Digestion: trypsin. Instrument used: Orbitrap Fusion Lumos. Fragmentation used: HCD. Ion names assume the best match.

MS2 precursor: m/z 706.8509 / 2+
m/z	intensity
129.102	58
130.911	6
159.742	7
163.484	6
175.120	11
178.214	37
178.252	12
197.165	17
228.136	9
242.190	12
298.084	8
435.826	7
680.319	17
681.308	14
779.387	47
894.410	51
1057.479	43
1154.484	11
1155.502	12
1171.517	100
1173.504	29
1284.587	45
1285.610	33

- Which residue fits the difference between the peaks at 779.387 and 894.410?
  The interval measures 115.023 and matches aspartate (D), residue mass 115.027.

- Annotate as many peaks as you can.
  - y1, 175.120
- y5, 680.319
- y6, 779.387
- y7, 894.410
- y8, 1057.479
- y9, 1171.517
- y10, 1284.587
- b2, 242.190
- y9-NH3, 1154.484
- LN internal, 228.136

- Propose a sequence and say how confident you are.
  * KLNYDVNNNYR	very strong, 99%

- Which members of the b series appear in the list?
  b2.

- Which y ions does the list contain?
  y1, y5, y6, y7, y8, y9 and y10.

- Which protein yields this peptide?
  Phycobilisome rod-core linker polypeptide cpcG (cpcG, Q1XDC2, Pyropia yezoensis), residues 95 to 105; it is shared, with other genes numbering 1.

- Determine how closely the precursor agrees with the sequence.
  The deviation from the calculated m/z of 706.8495 is +2.0 ppm.